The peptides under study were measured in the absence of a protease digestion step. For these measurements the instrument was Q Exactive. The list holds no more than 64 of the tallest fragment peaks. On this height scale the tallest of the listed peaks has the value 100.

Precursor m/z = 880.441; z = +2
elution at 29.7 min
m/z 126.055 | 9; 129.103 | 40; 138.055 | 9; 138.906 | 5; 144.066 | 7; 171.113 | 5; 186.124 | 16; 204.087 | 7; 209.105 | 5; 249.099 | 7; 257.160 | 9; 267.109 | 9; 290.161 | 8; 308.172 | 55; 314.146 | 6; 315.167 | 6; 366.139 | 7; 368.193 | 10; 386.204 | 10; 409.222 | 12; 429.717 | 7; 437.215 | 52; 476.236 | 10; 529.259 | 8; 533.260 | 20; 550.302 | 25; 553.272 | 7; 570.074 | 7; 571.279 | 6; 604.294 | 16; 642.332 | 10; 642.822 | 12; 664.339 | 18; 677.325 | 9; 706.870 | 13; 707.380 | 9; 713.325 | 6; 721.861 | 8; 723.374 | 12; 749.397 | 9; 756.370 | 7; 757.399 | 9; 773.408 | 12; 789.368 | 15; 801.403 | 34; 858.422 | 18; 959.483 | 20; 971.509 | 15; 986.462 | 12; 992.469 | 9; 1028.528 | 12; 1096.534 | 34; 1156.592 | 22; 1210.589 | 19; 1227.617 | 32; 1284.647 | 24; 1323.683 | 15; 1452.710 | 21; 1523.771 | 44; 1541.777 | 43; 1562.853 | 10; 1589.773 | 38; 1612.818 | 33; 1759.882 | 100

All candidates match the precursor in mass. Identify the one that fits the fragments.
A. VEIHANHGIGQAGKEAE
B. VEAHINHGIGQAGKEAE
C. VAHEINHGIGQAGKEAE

Option C: VAHEINHGIGQAGKEAE. b and y ions with a match: 21 for A, 23 for B and 27 for C.

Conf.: near certain
Ion assignments:
| m/z | ion |
|---|---|
| 1759.882 | parent |
| 308.172 | b3 |
| 437.215 | b4 |
| 1523.771 | b15-H2O |
| 1541.777 | b15 |
| 1589.773 | y15 |
| 801.403 | b7 |
| 1096.534 | y11 |
| 1612.818 | b16 |
| 1227.617 | b12 |
| 550.302 | b5 |
| 1284.647 | b13 |
| 1156.592 | b11 |
| 1452.710 | y14 |
| 959.483 | y10 |
| 533.260 | y5 |
| 1210.589 | y12 |
| 664.339 | b6 |
| 858.422 | b8 |
| 186.124 | int. GK |
| 604.294 | y6 |
| 789.368 | y8 |
| 1323.683 | y13 |
| 971.509 | b9 |
| 706.870 | b14++ |
| 773.408 | a7 |
| 409.222 | a4 |
| 1028.528 | b10 |
| 642.822 | b13++ |
| 386.204 | int. AGKE |
| 476.236 | y4 |
| 257.160 | int. AGK |
| 267.109 | int. HE |
| 290.161 | b3-H2O |
| 249.099 | int. HE-H2O |
| 429.717 | b8++ |
| 315.167 | int. GKE |
| 314.146 | int. GQAG |
| 209.105 | int. AH |
| 171.113 | b2 |